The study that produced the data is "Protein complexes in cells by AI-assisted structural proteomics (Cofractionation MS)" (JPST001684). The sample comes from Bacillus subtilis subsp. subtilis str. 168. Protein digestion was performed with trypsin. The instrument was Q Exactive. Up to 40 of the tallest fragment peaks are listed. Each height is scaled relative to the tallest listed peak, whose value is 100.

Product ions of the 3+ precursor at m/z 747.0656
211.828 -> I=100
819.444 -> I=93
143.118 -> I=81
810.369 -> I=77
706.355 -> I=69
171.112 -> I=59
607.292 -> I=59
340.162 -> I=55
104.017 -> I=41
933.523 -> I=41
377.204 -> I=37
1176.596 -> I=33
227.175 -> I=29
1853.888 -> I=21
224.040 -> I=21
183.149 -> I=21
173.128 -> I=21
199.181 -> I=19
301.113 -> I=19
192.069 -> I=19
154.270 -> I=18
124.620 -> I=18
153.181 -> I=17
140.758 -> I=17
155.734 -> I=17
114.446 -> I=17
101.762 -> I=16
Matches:
#1 AVADNPNQPLSSLLLVTETEK (90%)
Molecular formula: C97H163N25O35; Monoisotopic mass: 2238.1743 Da; Precursor mass error: +0.3 ppm; Bonds covered: 6 of 20; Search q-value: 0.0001; Observed mass: 2238.175 Da
Peaks accounted for:
ion	m/z
a2	143.118
b2	171.112
internal LL-CO	199.181
internal LL	227.175
internal ADN	301.113
internal PNQ	340.162
y3	377.204
y5	607.292
y6	706.355
b8	810.369
y7	819.444